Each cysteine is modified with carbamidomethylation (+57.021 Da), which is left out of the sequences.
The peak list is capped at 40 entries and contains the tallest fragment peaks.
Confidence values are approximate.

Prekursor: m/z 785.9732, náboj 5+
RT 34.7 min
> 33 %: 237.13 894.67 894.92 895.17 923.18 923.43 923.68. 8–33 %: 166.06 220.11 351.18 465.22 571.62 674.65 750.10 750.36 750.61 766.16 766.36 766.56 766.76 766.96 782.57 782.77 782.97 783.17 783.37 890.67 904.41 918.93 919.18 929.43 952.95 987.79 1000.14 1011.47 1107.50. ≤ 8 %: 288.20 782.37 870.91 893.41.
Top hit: VHNPGHSHVHLPERN(+0.98)GHDPGRGHQDLDPDNEGELR - low; alternatively VHNPGHSHVHLPERNGHDPGRGHQDLDPDNEGELR isolated at M+1 - very low
Neutral mass: 3924.830 Da
Assigned peaks (first sequence): 237.13 b2, 288.20 y2, 351.18 b3, 465.22 y8^2+, 571.62 b15^3+, 674.65 b18^3+, 766.16 y34^5+, 766.36 y34^5+ 13C, 766.56 y34^5+ 13C2, 766.76 y34^5+ 13C3, 782.37 p-18^5+, 782.57 p-17^5+, 782.77 p-17^5+ 13C, 782.97 p-17^5+ 13C2, 783.17 p-17^5+ 13C3, 904.41 y16^2+, 929.43 y8, 952.95 y17^2+, 987.79 y26^3+, 1011.47 b18^2+, 1107.50 y20^2+

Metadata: Origin (species): Homo sapiens. The sample: strain: U2OS; material: cells; method: Q Exactive HF. Protease used: trypsin. The fragmentation method was HCD.